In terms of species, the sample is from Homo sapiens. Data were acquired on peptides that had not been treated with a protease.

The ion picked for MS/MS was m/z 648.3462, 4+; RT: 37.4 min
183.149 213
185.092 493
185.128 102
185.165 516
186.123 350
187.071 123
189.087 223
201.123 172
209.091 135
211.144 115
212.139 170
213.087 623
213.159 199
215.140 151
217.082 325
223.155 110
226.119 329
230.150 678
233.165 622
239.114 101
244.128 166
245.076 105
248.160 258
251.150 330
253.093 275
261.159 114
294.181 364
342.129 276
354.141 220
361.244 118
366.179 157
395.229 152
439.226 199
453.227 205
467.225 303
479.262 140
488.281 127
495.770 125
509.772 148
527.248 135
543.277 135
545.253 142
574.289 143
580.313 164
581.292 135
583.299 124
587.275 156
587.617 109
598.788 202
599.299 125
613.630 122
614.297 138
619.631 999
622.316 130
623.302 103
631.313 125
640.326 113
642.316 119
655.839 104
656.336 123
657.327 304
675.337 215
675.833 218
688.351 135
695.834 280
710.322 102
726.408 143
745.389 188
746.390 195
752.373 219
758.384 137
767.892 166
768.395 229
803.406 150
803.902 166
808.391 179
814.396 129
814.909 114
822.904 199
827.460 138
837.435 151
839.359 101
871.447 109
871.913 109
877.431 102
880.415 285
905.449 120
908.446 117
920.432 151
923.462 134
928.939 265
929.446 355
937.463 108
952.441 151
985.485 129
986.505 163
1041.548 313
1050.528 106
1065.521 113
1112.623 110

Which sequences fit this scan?
* PDEGKLQHLENELTHDIITKFL [99%]

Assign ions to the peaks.
185.092 = a2; 213.087 = b2; 261.159 = y2-H2O; 342.129 = b3; 354.141 = THD internal; 366.179 = HDI internal; 453.227 = b8^2; 467.225 = LTHD internal; 479.262 = HDII internal; 509.772 = b9^2; 527.248 = b5; 574.289 = b10^2; 581.292 = b15^3; 619.631 = b16^3; 622.316 = b6-H2O; 623.302 = b6-NH3; 631.313 = b11^2; 640.326 = b6; 657.327 = b17^3; 695.834 = b12^2; 752.373 = b13^2; 768.395 = b7; 905.449 = b8; 920.432 = b16-NH3^2; 928.939 = b16^2; 929.446 = b16^2+i; 985.485 = b17^2

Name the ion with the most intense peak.
At m/z 619.631 the ion is b16^3, which denotes the first 16 residues (PDEGKLQHLENELTHD), charge 3+.

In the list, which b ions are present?
b2, b3, b5, b6, b7, b8, b9, b10, b11, b12, b13, b15, b16 and b17.